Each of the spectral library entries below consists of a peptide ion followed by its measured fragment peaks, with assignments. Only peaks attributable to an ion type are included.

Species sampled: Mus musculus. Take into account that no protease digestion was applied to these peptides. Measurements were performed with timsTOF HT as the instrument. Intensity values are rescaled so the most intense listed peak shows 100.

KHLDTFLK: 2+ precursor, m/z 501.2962
238.169 [11] (a(2))
407.267 [31] (y(3))
437.246 [100] (y(7)(2+))
477.234 [26] (int. LDTF)
508.315 [23] (y(4))
577.303 [10] (b(5)-18)
595.324 [7] (b(5))
736.422 [74] (y(6))
742.380 [12] (b(6))
855.479 [16] (b(7))
873.483 [48] (y(7))
874.484 [48] (y(7) isotope)
Certainty: secure

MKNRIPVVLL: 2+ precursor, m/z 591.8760
245.187 [11] (y(2))
296.198 [8] (int. PVV)
322.190 [8] (b(5)(2+))
420.251 [36] (b(7)(2+))
469.785 [55] (b(8)(2+))
526.328 [61] (b(9)(2+))
530.288 [19] (b(4))
540.376 [6] (y(5))
643.374 [22] (b(5))
811.497 [11] (a(7))
839.496 [43] (b(7))
910.565 [21] (a(8))
938.560 [100] (b(8))
1051.643 [6] (b(9))
Certainty: secure

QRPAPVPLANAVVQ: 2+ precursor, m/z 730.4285
285.168 [11] (b(2))
453.254 [26] (b(4))
465.782 [15] (b(9)(2+))
522.805 [22] (b(10)(2+))
558.324 [100] (b(11)(2+))
607.862 [29] (b(12)(2+))
648.885 [18] (b(13)-17(2+))
649.375 [34] (b(6))
657.396 [10] (b(13)(2+))
657.896 [16] (b(13)(2+) isotope)
930.555 [20] (b(9))
1115.647 [11] (b(11))
1175.670 [13] (y(12))
1214.696 [12] (b(12))
1215.708 [13] (b(12) isotope)
Certainty: secure

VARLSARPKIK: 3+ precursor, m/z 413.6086
327.216 [8] (b(3))
369.229 [6] (b(7)-17(2+))
377.738 [10] (b(7)(2+))
407.606 [10] (precursor-18(3+))
407.937 [16] (precursor-17(3+))
468.316 [3] (y(4)-17)
481.801 [2] (b(9)-17(2+))
482.301 [3] (b(9)-17(2+) isotope)
485.340 [4] (y(4))
490.315 [100] (b(9)(2+))
526.341 [4] (y(9)-17(2+))
537.850 [7] (b(10)-18(2+))
538.334 [3] (b(10)-17(2+))
546.857 [28] (b(10)(2+))
561.862 [19] (y(10)-17(2+))
570.378 [15] (y(10)(2+))
598.369 [9] (b(6))
737.444 [25] (b(7)-17)
799.514 [3] (y(7))
851.524 [6] (b(8))
Certainty: secure